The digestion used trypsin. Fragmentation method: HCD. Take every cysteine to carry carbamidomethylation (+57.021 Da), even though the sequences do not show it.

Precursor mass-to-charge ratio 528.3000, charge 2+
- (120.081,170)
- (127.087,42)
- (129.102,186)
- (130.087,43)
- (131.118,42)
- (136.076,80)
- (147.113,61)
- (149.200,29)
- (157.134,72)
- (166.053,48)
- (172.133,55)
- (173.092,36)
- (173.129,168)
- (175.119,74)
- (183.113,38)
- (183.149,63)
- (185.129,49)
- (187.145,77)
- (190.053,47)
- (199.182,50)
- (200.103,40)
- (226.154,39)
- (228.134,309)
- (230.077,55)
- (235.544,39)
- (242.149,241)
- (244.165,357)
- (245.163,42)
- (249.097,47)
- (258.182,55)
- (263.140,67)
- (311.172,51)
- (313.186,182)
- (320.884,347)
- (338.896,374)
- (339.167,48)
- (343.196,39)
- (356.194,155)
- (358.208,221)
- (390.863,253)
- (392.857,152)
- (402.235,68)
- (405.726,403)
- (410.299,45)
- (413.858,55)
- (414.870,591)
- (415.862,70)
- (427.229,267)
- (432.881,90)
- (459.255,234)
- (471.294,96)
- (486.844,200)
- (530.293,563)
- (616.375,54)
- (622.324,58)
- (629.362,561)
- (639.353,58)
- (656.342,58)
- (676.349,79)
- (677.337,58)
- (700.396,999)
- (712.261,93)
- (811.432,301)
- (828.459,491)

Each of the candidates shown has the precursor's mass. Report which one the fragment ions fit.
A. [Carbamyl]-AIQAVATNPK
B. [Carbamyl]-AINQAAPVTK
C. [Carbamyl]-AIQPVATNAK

The answer is [Carbamyl]-AIQAVATNPK, option A. Compare the matched b and y ions: 11 for A, 3 for B and 5 for C.

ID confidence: probable, 90%
Fragment ions:
y1	147.113
y2	244.165
y3	358.208
y4	459.255
y5	530.293
y6	629.362
y7	700.396
y8	828.459
b2	228.134
b3	356.194
b4	427.229
y1-H2O	129.102
y1-NH3	130.087
y2-H2O	226.154
y8-NH3	811.432
y8-H2O++	405.726
b3-NH3	339.167
AT internal	173.092
QA internal	200.103
IQ internal	242.149
IQA internal	313.186
AVAT internal	343.196